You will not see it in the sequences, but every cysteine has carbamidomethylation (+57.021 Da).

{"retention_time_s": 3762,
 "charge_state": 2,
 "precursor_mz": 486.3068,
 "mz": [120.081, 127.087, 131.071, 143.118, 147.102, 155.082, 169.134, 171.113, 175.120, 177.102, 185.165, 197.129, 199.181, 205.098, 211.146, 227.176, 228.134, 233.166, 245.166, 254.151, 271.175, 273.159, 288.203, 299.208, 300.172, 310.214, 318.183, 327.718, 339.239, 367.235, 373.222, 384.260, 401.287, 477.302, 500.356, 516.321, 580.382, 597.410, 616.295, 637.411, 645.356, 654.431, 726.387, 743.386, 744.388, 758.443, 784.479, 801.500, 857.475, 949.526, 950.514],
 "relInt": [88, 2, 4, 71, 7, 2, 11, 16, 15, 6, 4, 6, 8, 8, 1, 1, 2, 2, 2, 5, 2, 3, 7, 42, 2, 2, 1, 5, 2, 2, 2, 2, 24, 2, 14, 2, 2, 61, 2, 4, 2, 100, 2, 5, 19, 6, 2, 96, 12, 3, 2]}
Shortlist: {"GIFGPVLLR": "99%"}
Modified residues: none | Molecular formula: C47H78N12O10 | Error: +2.7 ppm | Cleavages seen: 7 of 8 | Species: Brucella abortus | Observed mass: 970.599 Da | Stretches of unproven order: G1-I2
Peaks accounted for: 120.08 immonium F, 127.09 int GP-CO, 143.12 a2+, 155.08 int GP, 169.13 int PV-CO, 171.11 b2+, 175.12 y1+, 177.10 int FG-CO, 197.13 int PV, 199.18 int LL-CO, 205.10 int FG, 227.18 int LL, 254.15 int GPV, 271.18 y2-NH3+, 288.20 y2+, 299.21 y5++, 300.17 b3-H2O+, 310.21 int PVL, 318.18 b3+, 327.72 y6++, 367.24 int GPVL, 384.26 y3-NH3+, 401.29 y3+, 477.30 p-H2O++, 500.36 y4+, 580.38 y5-NH3+, 597.41 y5+, 637.41 y6-NH3+, 654.43 y6+, 784.48 y7-NH3+, 801.50 y7+

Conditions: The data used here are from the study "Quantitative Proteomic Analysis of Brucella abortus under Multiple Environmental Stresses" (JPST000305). Organism(s): Brucella abortus. Sample details: strain: 104-M; material: cells. Enzymatic digestion was performed using trypsin. Source instrument: Q Exactive.